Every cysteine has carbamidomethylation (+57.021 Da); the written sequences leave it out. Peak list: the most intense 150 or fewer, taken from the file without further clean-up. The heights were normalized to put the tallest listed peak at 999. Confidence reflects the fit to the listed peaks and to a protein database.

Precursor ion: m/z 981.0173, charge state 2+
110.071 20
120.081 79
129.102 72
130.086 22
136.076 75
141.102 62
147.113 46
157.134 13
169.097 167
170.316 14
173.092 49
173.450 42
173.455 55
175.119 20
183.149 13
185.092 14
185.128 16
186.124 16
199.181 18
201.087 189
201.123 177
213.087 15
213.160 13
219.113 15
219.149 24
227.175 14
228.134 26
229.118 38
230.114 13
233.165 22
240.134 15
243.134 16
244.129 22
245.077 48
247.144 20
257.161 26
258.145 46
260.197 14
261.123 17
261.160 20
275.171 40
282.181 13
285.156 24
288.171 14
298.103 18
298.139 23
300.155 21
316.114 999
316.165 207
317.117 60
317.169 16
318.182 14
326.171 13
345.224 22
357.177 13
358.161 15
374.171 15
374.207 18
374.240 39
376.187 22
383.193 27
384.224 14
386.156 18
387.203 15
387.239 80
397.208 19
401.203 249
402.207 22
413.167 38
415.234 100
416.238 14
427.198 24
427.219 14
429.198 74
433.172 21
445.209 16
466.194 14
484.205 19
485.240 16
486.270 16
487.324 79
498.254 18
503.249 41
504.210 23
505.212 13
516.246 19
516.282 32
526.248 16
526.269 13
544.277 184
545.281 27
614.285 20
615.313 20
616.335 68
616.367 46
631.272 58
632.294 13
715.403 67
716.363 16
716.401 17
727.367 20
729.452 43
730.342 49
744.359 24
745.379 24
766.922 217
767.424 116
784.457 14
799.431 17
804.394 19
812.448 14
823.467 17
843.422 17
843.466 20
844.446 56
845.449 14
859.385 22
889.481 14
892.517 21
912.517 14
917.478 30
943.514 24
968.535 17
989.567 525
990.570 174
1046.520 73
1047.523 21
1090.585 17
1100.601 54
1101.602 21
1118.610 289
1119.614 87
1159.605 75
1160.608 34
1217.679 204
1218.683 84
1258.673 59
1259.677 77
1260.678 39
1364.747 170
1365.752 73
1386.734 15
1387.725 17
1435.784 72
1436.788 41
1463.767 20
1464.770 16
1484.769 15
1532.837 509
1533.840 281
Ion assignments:
- 147.113: y1 +K
- 275.171: y2 +Q
- 374.240: y3 +V
- 487.324: y4 +L
- 616.367: y5 +E
- 729.452: y6 +L
- 892.517: y7 +Y
- 989.567: y8 +P
- 1118.610: y9 +E
- 1217.679: y10 +V
- 1364.747: y11 +F
- 1435.784: y12 +A
- 1532.837: y13 +P
- 766.922: y13 2+
- 823.467: y14 2+ +I
- 201.087: b2 +AE
- 316.114: b3 +D
- 429.198: b4 +I
- 526.248: b5 +P
- 744.359: b7 +AF
- 843.422: b8 +V
- 129.102: y1-H2O
- 130.086: y1-NH3
- 257.161: y2-H2O
- 258.145: y2-NH3
- 1100.601: y9-H2O
- 298.103: b3-H2O
- 173.092: a2
- 401.203: a4
- 498.254: a5
- 716.363: a7
- 141.102: PA-CO internal
- 169.097: PA internal
- 201.123: DI-CO internal
- 213.160: LV internal
- 219.113: AF internal
- 219.149: FV-CO internal
- 228.134: VQ internal
- 229.118: DI internal
- 243.134: LE internal
- 245.077: ED internal
- 247.144: FV internal
- 261.123: PY internal
- 282.181: IPA internal
- 316.165: PAF internal
- 318.182: AFV internal
- 326.171: DIP internal
- 358.161: EDI internal
- 374.207: PYL internal
- 376.187: FVE internal
- 397.208: DIPA internal
- 415.234: PAFV internal
- 503.249: EPYL internal
- 544.277: PAFVE internal
- 616.335: PYLEL internal
- 715.403: PYLELV internal
- 120.081: F immonium
- 136.076: Y immonium
- 317.117: b3 isotope
- 317.169: PAF internal isotope
- 402.207: a4 isotope
- 416.238: PAFV internal isotope
- 545.281: PAFVE internal isotope
- 716.401: PYLELV internal isotope
- 767.424: y13 2+ isotope
- 990.570: y8 isotope
- 1101.602: y9-H2O isotope
- 1119.614: y9 isotope
- 1218.683: y10 isotope
- 1365.752: y11 isotope
- 1436.788: y12 isotope
- 1533.840: y13 isotope
Leading candidate: AEDIPAFVEPYLELVQK 99%
PTMs: none | Precursor error: +0.4 ppm | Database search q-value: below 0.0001 | Neutral mass: 1960.020 Da | Residues the ladder does not order: A1-E2

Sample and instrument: The study's record names Sulfurospirillum multivorans and Sulfurospirillum cavolei NBRC 109482. Recorded for this sample: material: cells; extract: crude extract, short SDS gel cleanup. Proteins were subjected to digestion with trypsin. Peptides were fragmented with HCD and the spectra were recorded on Orbitrap Fusion.